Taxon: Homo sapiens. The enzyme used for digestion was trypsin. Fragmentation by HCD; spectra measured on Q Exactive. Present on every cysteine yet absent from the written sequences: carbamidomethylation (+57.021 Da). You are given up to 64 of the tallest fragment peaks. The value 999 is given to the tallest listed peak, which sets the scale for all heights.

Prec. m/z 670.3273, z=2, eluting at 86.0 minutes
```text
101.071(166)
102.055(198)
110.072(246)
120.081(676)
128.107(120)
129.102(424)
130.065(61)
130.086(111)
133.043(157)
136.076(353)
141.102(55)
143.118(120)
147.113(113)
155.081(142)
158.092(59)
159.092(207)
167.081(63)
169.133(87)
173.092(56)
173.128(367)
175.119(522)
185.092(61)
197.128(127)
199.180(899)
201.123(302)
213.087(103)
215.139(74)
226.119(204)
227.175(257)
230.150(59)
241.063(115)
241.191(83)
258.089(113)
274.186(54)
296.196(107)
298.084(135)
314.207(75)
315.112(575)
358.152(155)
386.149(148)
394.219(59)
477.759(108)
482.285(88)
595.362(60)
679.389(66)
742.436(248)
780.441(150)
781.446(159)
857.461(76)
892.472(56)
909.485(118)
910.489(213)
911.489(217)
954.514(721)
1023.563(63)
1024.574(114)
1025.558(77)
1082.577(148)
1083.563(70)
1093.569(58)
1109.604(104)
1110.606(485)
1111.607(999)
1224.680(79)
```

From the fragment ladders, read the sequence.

The precursor at m/z 670.3273 with charge 2+ has a neutral mass of 1338.640 Da.

y ions read from the C-terminal end; the starting point is water plus a proton (19.018):
y1 175.119: +156.101 = R
y2 274.186: +99.067 = V
y4 482.285: +208.099 = a gap that could be A + H
y5 595.362: +113.077 = L/I
y6 742.436: +147.074 = F
y7 857.461: +115.025 = D
y8 954.514: +97.053 = P
y9 1025.558: +71.044 = A
y10 1082.577: +57.019 = G
How far from the last y ion to MH+? 257.07 = a gap that could be C(+57.02) + P

b series, reading in from the N-terminus, initial value a proton (1.007):
b2 258.089: +257.082 = a gap that could be C(+57.02) + P, or E + Q
b3 315.112: +57.023 = G
b4 386.149: +71.037 = A

These singly charged ions give only part of the sequence: (257.082 Da)GAPDFL(208.099 Da)VR. L = Leu or Ile.

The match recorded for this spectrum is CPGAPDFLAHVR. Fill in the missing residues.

Gap 257.082 -> C(cam)P (257.083)
Gap 208.099 -> AH (208.096)
Whole peptide: calculated 1338.650 Da, measured 1338.640.

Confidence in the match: 90%
Peak annotations:
- 175.119: y1
- 274.186: y2
- 482.285: y4
- 595.362: y5
- 742.436: y6
- 857.461: y7
- 954.514: y8
- 477.759: y8++
- 1025.558: y9
- 1082.577: y10
- 258.089: b2
- 315.112: b3
- 386.149: b4
- 158.092: y1-NH3
- 394.219: y3-NH3
- 133.043: a1
- 358.152: a4
- 226.119: int. PGA
- 110.072: imm. H
- 120.081: imm. F